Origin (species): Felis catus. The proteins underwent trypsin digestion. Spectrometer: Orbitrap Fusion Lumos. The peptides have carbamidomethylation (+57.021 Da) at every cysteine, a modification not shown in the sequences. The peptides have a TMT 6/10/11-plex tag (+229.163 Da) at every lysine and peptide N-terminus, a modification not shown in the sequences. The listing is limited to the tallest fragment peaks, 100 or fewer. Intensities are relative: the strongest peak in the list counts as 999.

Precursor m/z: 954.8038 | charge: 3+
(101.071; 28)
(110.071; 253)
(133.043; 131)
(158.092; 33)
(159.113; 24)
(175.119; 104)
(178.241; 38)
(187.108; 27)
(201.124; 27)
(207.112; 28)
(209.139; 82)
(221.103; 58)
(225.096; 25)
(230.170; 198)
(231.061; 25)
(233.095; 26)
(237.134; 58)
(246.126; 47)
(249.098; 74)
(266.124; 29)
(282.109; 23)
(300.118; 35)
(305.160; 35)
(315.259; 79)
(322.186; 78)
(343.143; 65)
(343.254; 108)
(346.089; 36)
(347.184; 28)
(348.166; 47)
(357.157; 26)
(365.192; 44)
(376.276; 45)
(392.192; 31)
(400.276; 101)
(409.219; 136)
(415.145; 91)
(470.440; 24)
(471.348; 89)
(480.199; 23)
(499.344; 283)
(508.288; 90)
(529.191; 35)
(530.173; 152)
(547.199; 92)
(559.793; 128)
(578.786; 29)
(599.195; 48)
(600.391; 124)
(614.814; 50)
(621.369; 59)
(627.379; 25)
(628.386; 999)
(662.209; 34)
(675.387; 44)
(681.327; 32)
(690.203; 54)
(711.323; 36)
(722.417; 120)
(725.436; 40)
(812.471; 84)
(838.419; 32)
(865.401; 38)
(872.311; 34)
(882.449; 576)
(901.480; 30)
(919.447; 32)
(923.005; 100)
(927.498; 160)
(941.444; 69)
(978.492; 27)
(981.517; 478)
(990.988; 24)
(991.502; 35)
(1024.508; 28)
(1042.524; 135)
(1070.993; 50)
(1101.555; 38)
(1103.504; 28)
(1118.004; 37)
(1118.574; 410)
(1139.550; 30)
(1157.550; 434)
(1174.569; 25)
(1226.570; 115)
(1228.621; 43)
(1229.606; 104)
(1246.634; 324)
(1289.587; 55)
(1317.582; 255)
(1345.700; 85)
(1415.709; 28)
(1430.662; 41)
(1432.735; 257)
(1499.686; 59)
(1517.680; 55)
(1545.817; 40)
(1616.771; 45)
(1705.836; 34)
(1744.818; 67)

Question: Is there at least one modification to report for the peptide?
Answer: None.

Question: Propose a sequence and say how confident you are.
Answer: LGVEPSDDDCISVQHVCTIVSFR
Chance of being right: 99%

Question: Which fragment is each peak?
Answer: 628.386: b(4), 882.449: y(7), 981.517: y(8), 1157.550: b(9), 1118.574: y(9), 1246.634: y(10), 499.344: b(3), 1432.735: y(12), 1317.582: b(10), 110.071: imm(H), 230.170: intact tag, 927.498: b(7), 530.173: PSDDD internal, 409.219: y(3), 1042.524: b(8), 133.043: imm(C(cam)), 559.793: y(9)^2+, 600.391: a(4), 722.417: y(6), 343.254: b(1), 175.119: y(1), 1229.606: y(10)-NH3, 400.276: b(2), 415.145: PSDD internal, 508.288: y(4), 471.348: a(3), 1345.700: y(11), 812.471: b(6), 209.139: HV-CO internal, 315.259: a(1), 322.186: y(2), 941.444: b(15)^2+, 1744.818: b(14), 1499.686: b(12)-H2O, 621.369: y(5), 237.134: HV internal, 1289.587: a(10), 690.203: PSDDDC internal, 1070.993: b(17)^2+, 614.814: y(10)-H2O^2+, 1616.771: b(13), 365.192: VQH internal, 1228.621: y(10)-H2O, 1430.662: b(11), 725.436: b(5), 1545.817: y(13), 1101.555: y(9)-NH3, 1118.004: y(19)^2+, 346.089: DDD internal, 305.160: y(2)-NH3, 300.118: PSD internal, 1705.836: y(14), 158.092: y(1)-NH3, 392.192: y(3)-NH3, 1139.550: b(9)-H2O, 266.124: QH internal, 101.071: imm(Q), 1024.508: b(8)-H2O, 1415.709: y(12)-NH3, 201.124: IS internal, 187.108: SV internal, 231.061: DD internal, 990.988: b(16)^2+, 159.113: SV-CO internal, 282.109: PSD-H2O internal

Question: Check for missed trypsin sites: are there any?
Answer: Missed cleavages: none.

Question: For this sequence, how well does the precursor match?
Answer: The calculated m/z comes out at 954.8036, for an error of +0.2 ppm.

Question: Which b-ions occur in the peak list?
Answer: b1, b2, b3, b4, b5, b6, b7, b8, b9, b10, b11, b13, b14, b15, b16 and b17.

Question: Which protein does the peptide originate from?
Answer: hexokinase (HK1, A0ABI7Y7U3), residues 498 to 520.